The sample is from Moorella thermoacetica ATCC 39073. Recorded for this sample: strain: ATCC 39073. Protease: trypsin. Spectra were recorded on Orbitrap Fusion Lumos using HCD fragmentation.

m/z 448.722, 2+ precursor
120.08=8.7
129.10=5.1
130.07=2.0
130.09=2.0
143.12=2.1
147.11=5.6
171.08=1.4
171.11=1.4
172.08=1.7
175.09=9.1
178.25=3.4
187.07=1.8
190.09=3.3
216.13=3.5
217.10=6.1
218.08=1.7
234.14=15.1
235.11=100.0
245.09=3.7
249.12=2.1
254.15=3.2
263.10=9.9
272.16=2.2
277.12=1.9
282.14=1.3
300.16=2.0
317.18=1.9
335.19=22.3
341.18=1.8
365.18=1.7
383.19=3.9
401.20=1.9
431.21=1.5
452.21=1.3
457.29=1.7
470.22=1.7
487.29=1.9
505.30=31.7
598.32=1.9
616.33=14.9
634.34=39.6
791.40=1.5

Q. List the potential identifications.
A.
1. DFEGITSK - 99%

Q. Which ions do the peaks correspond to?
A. 120.08 [immonium F], 129.10 [y1-H2O], 130.09 [y1-NH3], 143.12 [GI-CO internal], 147.11 [y1], 171.11 [GI internal], 187.07 [EG internal], 216.13 [y2-H2O], 234.14 [y2], 235.11 [a2], 245.09 [b2-H2O], 249.12 [FE-CO internal], 254.15 [GIT-H2O internal], 263.10 [b2], 272.16 [GIT internal], 277.12 [FE internal], 282.14 [EGI-H2O internal], 300.16 [EGI internal], 317.18 [y3-H2O], 335.19 [y3], 401.20 [EGIT internal], 487.29 [y5-H2O], 505.30 [y5], 616.33 [y6-H2O], 634.34 [y6]